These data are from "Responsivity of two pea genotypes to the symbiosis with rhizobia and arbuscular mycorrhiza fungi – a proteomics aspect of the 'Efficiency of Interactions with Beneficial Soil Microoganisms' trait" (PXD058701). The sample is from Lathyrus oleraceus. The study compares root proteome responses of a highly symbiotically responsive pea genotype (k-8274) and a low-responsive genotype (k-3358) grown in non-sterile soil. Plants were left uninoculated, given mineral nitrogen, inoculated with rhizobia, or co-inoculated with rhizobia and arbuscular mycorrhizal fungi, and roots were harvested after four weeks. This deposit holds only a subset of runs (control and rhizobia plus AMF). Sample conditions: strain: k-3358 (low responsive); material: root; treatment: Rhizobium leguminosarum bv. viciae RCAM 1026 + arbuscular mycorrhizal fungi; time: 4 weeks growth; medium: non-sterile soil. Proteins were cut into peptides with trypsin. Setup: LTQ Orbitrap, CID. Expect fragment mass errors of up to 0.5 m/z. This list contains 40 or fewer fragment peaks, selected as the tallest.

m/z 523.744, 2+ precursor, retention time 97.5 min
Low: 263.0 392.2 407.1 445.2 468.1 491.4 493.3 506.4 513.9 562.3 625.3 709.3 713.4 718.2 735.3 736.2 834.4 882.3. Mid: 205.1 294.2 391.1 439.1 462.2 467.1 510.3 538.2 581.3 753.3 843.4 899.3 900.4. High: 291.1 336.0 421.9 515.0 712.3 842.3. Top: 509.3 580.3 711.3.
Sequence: FGMMASQFK (99%)
Formula: C47H71N11O12S2
Share of listed intensity explained: 84%
Backbone bonds with an ion: 8 of 8
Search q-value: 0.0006
Source protein: NAD(P)H dehydrogenase (quinone) (KIW84_072770, A0A9D4VPG2)
Protein positions: 83-91
Taxon: Pisum sativum
Order taken from the database: none
Assignments:
294.2	y2 +FK
509.3	y4 +SQ
580.3	y5 +A
711.3	y6 +M
842.3	y7 +M
421.9	y7^2
899.3	y8 +G
205.1	b2 +FG
336.0	b3 +M
467.1	b4 +M
538.2	b5 +A
625.3	b6 +S
753.3	b7 +Q
900.4	b8 +F
491.4	y4-18
562.3	y5-18
735.3	b7-18
515.0	prec-18^2
468.1	b4 13C
510.3	y4 13C
581.3	y5 13C
712.3	y6 13C
843.4	y7 13C